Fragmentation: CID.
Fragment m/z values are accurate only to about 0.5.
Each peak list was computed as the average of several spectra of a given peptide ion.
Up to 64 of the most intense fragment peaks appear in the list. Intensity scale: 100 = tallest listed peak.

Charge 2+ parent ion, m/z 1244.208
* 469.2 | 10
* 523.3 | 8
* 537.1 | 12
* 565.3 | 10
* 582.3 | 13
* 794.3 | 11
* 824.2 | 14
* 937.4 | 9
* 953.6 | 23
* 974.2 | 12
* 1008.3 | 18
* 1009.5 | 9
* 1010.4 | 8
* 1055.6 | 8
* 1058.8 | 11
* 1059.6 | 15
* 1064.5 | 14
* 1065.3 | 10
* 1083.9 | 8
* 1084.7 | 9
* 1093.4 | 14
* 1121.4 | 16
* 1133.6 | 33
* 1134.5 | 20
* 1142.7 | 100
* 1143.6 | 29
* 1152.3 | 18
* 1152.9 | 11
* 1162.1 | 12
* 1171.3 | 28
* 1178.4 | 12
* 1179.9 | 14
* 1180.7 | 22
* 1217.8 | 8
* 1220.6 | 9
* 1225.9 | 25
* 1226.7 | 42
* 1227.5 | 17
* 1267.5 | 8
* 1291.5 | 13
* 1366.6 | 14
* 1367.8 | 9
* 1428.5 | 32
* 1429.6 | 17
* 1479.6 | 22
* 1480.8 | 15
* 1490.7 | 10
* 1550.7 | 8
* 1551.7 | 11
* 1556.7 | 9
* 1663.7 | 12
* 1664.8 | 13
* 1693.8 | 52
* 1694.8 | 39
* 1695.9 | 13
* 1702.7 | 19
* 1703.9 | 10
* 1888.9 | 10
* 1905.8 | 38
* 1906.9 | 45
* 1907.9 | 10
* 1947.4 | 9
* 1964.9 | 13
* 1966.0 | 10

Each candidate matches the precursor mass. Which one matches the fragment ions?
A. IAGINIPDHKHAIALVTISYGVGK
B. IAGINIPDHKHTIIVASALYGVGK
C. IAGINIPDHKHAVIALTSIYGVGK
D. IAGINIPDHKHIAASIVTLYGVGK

C, IAGINIPDHKHAVIALTSIYGVGK. The counts of b and y ions that match are 22 for A, 18 for B, 28 for C and 19 for D.

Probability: 0.99
Explained peaks: b5 469.2, y5 523.3, b8 794.3, y8 824.2, y9 937.4, y18++ 953.6, y10 1008.3, b20++ 1064.5, y11 1121.4, b22-H2O++ 1133.6, b22++ 1142.7, b11-H2O 1178.4, y12 1220.6, b12 1267.5, y13 1291.5, b13 1366.6, y14 1428.5, y14 13C 1429.6, b14 1479.6, b15 1550.7, y15 1556.7, b16 1663.7, b16 13C 1664.8, y16 1693.8, y16 13C 1694.8, y18 1905.8, y18 13C 1906.9, b19 1964.9, b19 13C 1966.0